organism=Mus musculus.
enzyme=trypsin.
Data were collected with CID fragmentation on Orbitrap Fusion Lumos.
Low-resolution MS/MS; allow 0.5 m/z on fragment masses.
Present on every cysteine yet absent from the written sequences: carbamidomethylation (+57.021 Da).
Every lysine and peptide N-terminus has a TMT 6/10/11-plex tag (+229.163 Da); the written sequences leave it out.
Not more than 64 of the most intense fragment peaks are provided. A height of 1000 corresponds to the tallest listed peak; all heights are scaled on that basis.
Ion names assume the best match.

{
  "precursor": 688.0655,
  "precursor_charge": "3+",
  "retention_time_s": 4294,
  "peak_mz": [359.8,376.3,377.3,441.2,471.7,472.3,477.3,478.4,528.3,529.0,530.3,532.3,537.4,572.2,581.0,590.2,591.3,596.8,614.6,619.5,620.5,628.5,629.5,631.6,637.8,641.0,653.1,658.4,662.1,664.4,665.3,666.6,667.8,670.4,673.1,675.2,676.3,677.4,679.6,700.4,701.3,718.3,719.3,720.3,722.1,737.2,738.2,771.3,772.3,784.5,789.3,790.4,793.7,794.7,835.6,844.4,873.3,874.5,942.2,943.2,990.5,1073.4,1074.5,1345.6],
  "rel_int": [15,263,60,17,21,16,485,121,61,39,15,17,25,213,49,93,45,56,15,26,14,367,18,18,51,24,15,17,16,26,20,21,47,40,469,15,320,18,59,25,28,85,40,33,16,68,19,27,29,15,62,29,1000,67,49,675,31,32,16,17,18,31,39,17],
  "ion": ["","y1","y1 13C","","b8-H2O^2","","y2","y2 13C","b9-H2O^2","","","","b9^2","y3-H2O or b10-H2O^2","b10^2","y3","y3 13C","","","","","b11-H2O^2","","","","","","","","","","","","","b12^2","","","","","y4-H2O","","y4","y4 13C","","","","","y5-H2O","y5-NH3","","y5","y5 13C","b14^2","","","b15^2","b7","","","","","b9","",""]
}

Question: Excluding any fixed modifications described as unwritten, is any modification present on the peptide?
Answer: No modifications to list.

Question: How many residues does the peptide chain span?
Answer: 16 residues.

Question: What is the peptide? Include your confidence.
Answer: AIDDASASISLAQLTK
Probability correct: 0.99